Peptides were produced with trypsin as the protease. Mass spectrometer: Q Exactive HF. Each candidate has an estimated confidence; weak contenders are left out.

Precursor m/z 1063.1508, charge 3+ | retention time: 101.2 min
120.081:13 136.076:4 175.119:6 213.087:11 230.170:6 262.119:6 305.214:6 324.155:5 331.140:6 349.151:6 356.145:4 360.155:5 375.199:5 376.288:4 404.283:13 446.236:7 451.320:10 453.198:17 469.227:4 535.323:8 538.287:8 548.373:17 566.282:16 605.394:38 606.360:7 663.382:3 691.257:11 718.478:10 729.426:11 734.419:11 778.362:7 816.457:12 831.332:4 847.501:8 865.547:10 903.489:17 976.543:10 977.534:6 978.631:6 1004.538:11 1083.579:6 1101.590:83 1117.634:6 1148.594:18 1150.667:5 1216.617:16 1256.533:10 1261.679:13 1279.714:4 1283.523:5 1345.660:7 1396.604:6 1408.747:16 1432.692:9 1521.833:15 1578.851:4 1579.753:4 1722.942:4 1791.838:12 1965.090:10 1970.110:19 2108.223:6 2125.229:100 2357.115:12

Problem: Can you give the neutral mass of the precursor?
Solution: 3186.431 Da, i.e. (m/z − 1.00728) × 3.

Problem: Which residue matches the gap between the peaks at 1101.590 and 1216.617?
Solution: Taking the difference yields 115.027, in agreement with aspartate (D), residue mass 115.027.

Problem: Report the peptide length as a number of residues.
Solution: The peptide is 29 residues long.

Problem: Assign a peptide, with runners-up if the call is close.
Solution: FNSFYGDPPEELPDFSEDPTSSGLLAAER 99%

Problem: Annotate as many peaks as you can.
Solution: 120.081: imm. F, 136.076: imm. Y, 175.119: y(1), 262.119: b(2), 324.155: PPE internal, 331.140: b(3)-H2O, 349.151: b(3), 356.145: PEE internal, 360.155: PDF internal, 375.199: y(3), 446.236: y(4), 453.198: PPEE internal, 469.227: PEEL internal, 566.282: PPEEL internal, 691.257: PDFSED internal, 729.426: y(7), 816.457: y(8), 831.332: b(7), 903.489: y(9), 1004.538: y(10), 1083.579: y(11)-H2O, 1101.590: y(11), 1216.617: y(12), 1283.523: b(11), 1345.660: y(13), 1396.604: b(12), 1432.692: y(14), 1579.753: y(15), 1791.838: y(17), 2357.115: y(22)

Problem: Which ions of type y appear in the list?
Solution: y1, y3, y4, y7, y8, y9, y10, y11, y12, y13, y14, y15, y17 and y22.

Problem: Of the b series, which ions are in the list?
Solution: b2, b3, b7, b11 and b12.

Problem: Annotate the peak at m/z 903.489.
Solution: m/z 903.489 is y(9): the last 9 residues (SSGLLAAER), charge 1+.